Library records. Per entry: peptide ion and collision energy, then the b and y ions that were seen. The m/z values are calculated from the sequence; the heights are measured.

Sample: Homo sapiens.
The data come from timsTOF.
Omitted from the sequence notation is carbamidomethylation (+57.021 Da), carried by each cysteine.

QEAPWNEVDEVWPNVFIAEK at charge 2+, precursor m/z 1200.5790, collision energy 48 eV
(258.108, 0.984) (b_2)
(460.277, 0.622) (y_4)
(855.363, 0.378) (b_7)
(917.509, 0.260) (y_8)
(1103.588, 1.000) (y_9)
(1202.657, 0.220) (y_10)

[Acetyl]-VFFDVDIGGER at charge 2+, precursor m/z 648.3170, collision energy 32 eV
(289.155, 0.843) (b_2)
(551.250, 1.000) (b_4)
(646.315, 0.626) (y_6)
(745.384, 0.964) (y_7)
(860.411, 0.699) (y_8)
(1007.479, 0.446) (y_9)
(1121.515, 0.723) (b_10)

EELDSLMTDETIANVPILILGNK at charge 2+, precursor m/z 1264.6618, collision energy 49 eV
(318.177, 0.551) (y_3)
(431.261, 0.775) (y_4)
(544.345, 0.493) (y_5)
(574.235, 0.543) (b_5)
(657.429, 0.478) (y_6)
(687.320, 0.609) (b_6)
(818.360, 0.471) (b_7)
(867.566, 0.862) (y_8)
(919.408, 0.362) (b_8)
(966.635, 0.572) (y_9)
(1034.435, 0.319) (b_9)
(1080.678, 0.500) (y_10)
(1151.715, 0.391) (y_11)
(1163.477, 0.478) (b_10)
(1264.525, 1.000) (b_11)
(1264.799, 0.239) (y_12)
(1365.846, 0.587) (y_13)
(1377.609, 0.333) (b_12)
(1448.646, 0.486) (b_13)
(1562.689, 0.391) (b_14)
(1609.916, 0.217) (y_15)
(1661.757, 0.703) (b_15)

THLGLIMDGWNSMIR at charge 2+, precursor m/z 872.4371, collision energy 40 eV
(239.114, 0.736) (b_2)
(352.198, 1.000) (b_3)
(409.219, 0.506) (b_4)
(419.243, 0.431) (y_3)
(506.276, 0.632) (y_4)
(522.303, 0.374) (b_5)
(620.318, 0.310) (y_5)
(635.388, 0.678) (b_6)
(766.428, 0.287) (b_7)
(806.398, 0.224) (y_6)
(863.419, 0.644) (y_7)
(881.455, 0.230) (b_8)
(938.476, 0.466) (b_9)
(978.446, 0.379) (y_8)
(1109.487, 0.230) (y_9)
(1222.571, 0.626) (y_10)
(1325.631, 0.310) (b_12)
(1335.655, 0.454) (y_11)
(1392.676, 0.414) (y_12)
(1505.760, 0.391) (y_13)
(1569.755, 0.408) (b_14)

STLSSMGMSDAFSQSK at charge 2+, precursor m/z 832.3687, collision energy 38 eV
(234.145, 0.346) (y_2)
(302.171, 0.346) (b_3)
(362.203, 0.190) (y_3)
(389.203, 0.292) (b_4)
(449.235, 0.319) (y_4)
(476.235, 0.139) (b_5)
(596.304, 0.572) (y_5)
(607.276, 0.145) (b_6)
(664.297, 0.133) (b_7)
(667.341, 0.365) (y_6)
(782.368, 0.639) (y_7)
(795.338, 0.181) (b_8)
(869.400, 0.554) (y_8)
(882.370, 0.238) (b_9)
(997.396, 0.133) (b_10)
(1000.440, 0.208) (y_9)
(1057.462, 1.000) (y_10)
(1068.434, 0.205) (b_11)
(1188.502, 0.286) (y_11)
(1215.502, 0.175) (b_12)
(1275.534, 0.151) (y_12)
(1362.566, 0.383) (y_13)

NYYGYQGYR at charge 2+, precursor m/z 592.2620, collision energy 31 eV
(278.114, 0.118) (b_2)
(338.182, 0.072) (y_2)
(395.204, 0.125) (y_3)
(441.177, 0.279) (b_3)
(498.198, 0.087) (b_4)
(523.262, 0.158) (y_4)
(661.262, 0.057) (b_5)
(686.326, 0.268) (y_5)
(743.347, 1.000) (y_6)
(789.320, 0.064) (b_6)
(906.410, 0.913) (y_7)
(1069.474, 0.042) (y_8)

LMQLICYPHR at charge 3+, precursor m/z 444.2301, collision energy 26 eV
(312.178, 0.782) (y_2)
(366.666, 0.585) (y_5++)
(373.190, 0.823) (b_3)
(409.231, 0.952) (y_3)
(423.208, 1.000) (y_6++)
(572.294, 0.476) (y_4)
(732.325, 0.728) (y_5)
(845.409, 0.177) (y_6)
(958.493, 0.320) (y_7)
(1086.551, 0.231) (y_8)

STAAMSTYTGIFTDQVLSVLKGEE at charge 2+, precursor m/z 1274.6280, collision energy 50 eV
(462.202, 0.667) (b_5)
(462.219, 0.306) (y_4)
(549.234, 0.613) (b_6)
(575.304, 1.000) (y_5)
(674.372, 0.315) (y_6)
(761.404, 0.496) (y_7)
(813.345, 0.459) (b_8)
(874.488, 0.487) (y_8)
(914.392, 0.585) (b_9)
(971.414, 0.667) (b_10)
(1084.498, 0.658) (b_11)
(1332.614, 0.865) (b_13)
(1464.758, 0.676) (y_13)
(1674.768, 0.315) (b_16)

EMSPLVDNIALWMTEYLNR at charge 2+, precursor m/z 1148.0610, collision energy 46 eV
(348.122, 0.957) (b_3)
(402.246, 0.379) (y_3)
(445.175, 0.578) (b_4)
(565.309, 0.569) (y_4)
(657.328, 0.396) (b_6)
(694.352, 0.888) (y_5)
(772.355, 0.621) (b_7)
(795.400, 0.448) (y_6)
(926.440, 0.595) (y_7)
(999.482, 1.000) (b_9)
(1112.519, 0.561) (y_8)
(1183.603, 0.379) (b_11)
(1225.603, 0.698) (y_9)
(1296.641, 0.319) (y_10)
(1409.725, 0.871) (y_11)
(1638.794, 0.681) (y_13)

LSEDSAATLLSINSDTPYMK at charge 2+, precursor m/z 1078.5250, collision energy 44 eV
(532.225, 0.278) (b_5)
(538.269, 0.800) (y_4)
(603.262, 0.583) (b_6)
(639.317, 0.365) (y_5)
(674.299, 0.609) (b_7)
(754.344, 0.478) (y_6)
(775.347, 0.922) (b_8)
(888.431, 0.948) (b_9)
(955.419, 0.200) (y_8)
(1001.515, 1.000) (b_10)
(1068.503, 0.522) (y_9)
(1155.535, 0.644) (y_10)
(1268.619, 0.374) (y_11)
(1381.703, 0.687) (y_12)
(1553.788, 0.539) (y_14)

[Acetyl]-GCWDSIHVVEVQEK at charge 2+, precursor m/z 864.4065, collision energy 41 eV
(260.070, 0.298) (b_2)
(446.149, 0.544) (b_3)
(503.282, 0.588) (y_4)
(632.325, 0.965) (y_5)
(648.208, 0.324) (b_5)
(731.393, 1.000) (y_6)
(761.292, 0.790) (b_6)
(830.462, 0.693) (y_7)
(898.351, 0.351) (b_7)
(967.521, 0.324) (y_8)
(997.420, 0.675) (b_8)
(1080.605, 0.438) (y_9)
(1096.488, 0.404) (b_9)
(1167.637, 0.386) (y_10)